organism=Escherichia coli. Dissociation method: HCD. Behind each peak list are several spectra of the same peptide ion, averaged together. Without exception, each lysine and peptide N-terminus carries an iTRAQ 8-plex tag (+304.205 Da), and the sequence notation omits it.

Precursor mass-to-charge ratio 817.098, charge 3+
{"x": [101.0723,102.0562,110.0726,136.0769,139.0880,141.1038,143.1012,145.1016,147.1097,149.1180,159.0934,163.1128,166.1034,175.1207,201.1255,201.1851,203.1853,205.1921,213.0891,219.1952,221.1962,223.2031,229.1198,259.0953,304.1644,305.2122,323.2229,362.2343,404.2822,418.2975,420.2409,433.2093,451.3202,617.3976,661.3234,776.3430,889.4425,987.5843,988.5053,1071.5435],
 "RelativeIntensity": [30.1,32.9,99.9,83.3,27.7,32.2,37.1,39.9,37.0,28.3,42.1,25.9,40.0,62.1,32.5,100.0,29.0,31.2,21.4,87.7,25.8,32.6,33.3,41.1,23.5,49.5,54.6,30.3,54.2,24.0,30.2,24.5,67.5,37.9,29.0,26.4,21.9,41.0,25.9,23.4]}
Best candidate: VVNVGDVVEVM[+15.9949]VLDIDEER (prob. 99%)
Calculated mass: 2448.2725 Da; Matched intensity: 28%; Order not fixed by the main ion series: V2-N3, V4-V7, V8-M11, I15-D16
Fragment ions:
| m/z | ion |
|---|---|
| 175.1207 | y1 |
| 304.1644 | y2 |
| 433.2093 | y3 |
| 661.3234 | y5 |
| 776.3430 | y6 |
| 889.4425 | y7 |
| 988.5053 | y8 |
| 404.2822 | b1 |
| 617.3976 | b3 |
| 987.5843 | b7 |
| 1071.5435 | y9-CH4SO |
| 102.0562 | imm(E) |
| 305.2122 | tag ion |